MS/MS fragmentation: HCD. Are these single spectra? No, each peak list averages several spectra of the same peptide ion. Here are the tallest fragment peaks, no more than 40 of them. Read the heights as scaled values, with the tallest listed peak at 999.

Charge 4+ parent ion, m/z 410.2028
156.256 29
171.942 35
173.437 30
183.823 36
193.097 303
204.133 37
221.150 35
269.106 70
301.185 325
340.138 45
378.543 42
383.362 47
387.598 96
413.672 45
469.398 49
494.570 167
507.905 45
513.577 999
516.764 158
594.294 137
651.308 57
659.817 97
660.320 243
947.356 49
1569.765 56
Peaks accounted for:
* 204.133 = y2 +GK
* 301.185 = y3 +P
* 594.294 = y9²⁺
* 659.817 = y10²⁺ +M
* 494.570 = y11³⁺ +Y
* 513.577 = y12³⁺ +G
* 651.308 = y10-NH3²⁺
* 269.106 = internal MH
Sequence: VGYMHWYQQK(ox)PGK
Estimated probability: 99%
Competing matches: none in contention
Mods: oxidation on K10
Chemical formula: C76H108N20O19S